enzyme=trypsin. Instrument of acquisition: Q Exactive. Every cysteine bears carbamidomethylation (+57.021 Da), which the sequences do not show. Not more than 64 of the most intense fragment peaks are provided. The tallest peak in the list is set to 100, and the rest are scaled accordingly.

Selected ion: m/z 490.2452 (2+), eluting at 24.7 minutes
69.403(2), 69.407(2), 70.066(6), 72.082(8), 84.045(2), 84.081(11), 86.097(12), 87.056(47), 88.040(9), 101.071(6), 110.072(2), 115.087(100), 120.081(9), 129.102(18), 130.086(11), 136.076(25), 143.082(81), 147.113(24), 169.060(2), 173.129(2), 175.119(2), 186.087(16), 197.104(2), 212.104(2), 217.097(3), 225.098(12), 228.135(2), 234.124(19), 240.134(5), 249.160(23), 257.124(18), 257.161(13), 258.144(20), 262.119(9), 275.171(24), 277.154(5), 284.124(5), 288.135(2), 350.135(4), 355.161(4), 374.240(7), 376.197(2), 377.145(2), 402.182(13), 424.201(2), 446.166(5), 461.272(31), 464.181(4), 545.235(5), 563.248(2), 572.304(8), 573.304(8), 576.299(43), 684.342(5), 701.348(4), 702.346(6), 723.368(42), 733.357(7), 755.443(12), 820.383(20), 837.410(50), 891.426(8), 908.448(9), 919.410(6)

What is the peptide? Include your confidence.
AANFDSVQK (confident, 99%)

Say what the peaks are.
V immonium 72.082 | Q-NH3 immonium 84.045 | K-NH3 immonium 84.081 | N immonium 87.056 | D immonium 88.040 | Q immonium 101.071 | a2 115.087 | F immonium 120.081 | y1-H2O 129.102 | y1-NH3 130.086 | b2 143.082 | y1 147.113 | int(AN) 186.087 | int(VQ) 228.135 | int(NF-CO) 234.124 | b3 257.124 | y2-H2O 257.161 | y2-NH3 258.144 | int(NF) 262.119 | y2 275.171 | int(FDS) 350.135 | y3 374.240 | int(NFD) 377.145 | y4 461.272 | int(NFDS) 464.181 | y5 576.299 | y6 723.368 | y7-NH3 820.383 | y7 837.410 | y8-NH3 891.426 | y8 908.448